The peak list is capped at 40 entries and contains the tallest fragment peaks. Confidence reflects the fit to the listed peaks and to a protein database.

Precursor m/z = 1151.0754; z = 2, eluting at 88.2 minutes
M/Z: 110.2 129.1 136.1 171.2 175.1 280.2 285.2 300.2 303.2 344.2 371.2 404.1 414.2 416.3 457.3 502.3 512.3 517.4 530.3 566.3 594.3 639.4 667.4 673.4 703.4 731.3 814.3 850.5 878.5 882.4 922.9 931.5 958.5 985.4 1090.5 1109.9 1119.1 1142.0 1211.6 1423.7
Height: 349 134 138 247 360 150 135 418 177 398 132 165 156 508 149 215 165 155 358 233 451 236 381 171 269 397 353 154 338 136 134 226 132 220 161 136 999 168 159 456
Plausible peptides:
#1 LGM(ox)LHYFPDLLFSGYDIQR 90%
Intensity explained: 46% | Neutral mass: 2300.136 Da
Peak identities: y3 = 416.3; y12 = 1423.7; b3-H2O = 300.2; b6 = 731.3; y1 = 175.1; imm. H = 110.2; b7 = 878.5; a6 = 703.4; b2 = 171.2; y8 = 985.4; y2 = 303.2; precursor-H2O^2 = 1142.0; b9 = 1090.5; y10 = 1211.6; b4-NH3 = 414.2; a7 = 850.5; imm. Y = 136.1; y2-H2O = 285.2

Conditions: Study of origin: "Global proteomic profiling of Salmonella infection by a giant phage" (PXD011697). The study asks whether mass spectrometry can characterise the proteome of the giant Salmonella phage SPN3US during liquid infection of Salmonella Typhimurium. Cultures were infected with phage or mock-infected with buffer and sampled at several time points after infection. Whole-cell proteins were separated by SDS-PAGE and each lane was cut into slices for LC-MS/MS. For digestion, trypsin was used. Measurements were performed with Orbitrap Fusion Lumos as the instrument. MS2 resolution: low (0.5 m/z tolerance).